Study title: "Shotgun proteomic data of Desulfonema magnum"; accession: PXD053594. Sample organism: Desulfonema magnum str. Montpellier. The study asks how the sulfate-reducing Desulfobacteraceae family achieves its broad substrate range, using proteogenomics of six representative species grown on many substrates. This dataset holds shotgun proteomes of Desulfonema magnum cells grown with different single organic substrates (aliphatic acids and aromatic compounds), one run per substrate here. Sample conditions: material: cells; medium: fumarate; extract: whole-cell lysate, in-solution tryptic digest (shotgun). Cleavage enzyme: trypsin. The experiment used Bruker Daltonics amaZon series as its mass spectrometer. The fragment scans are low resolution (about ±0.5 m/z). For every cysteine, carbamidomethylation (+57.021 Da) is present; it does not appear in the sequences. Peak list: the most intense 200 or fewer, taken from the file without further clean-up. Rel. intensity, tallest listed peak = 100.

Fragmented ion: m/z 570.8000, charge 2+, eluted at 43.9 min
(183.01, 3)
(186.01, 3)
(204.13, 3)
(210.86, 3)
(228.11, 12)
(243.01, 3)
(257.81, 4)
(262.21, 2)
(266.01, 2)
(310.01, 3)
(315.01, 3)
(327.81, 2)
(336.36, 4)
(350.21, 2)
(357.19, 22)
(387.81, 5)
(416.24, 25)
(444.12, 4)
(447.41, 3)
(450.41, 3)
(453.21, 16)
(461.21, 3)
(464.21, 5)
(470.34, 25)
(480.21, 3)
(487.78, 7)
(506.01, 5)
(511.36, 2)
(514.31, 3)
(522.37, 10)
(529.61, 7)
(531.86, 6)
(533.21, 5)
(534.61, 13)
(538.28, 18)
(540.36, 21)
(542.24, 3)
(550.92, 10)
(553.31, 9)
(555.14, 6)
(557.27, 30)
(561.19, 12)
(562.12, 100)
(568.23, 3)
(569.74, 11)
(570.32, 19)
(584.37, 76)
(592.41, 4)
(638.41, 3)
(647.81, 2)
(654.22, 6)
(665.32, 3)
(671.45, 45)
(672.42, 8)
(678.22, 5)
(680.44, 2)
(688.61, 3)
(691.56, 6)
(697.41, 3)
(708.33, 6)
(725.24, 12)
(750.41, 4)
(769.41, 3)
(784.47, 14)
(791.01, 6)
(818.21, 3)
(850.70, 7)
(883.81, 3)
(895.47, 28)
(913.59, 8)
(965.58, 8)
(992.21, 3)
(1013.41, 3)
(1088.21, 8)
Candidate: LNELSPAPGSR
Estimated confidence: very strong
Runners-up: none close
Mods: none | Formula: C48H81N15O17 | Precursor error: -7.0 ppm | Neutral mass: 1139.585 Da | Stretches of unproven order: L1-N2, P6-A7, P8-G9, S10-R11
Identified fragments:
| m/z | ion |
|---|---|
| 228.11 | b2 |
| 262.21 | y2 |
| 357.19 | b3 |
| 416.24 | y4 |
| 453.21 | b4-NH3 |
| 470.34 | b4 |
| 540.36 | b5-NH3 |
| 557.27 | b5 |
| 562.12 | precursor-H2O²⁺ |
| 584.37 | y6 |
| 671.45 | y7 |
| 672.42 | y7 13C |
| 708.33 | b7-NH3 |
| 725.24 | b7 |
| 784.47 | y8 |
| 895.47 | y9-H2O |
| 913.59 | y9 |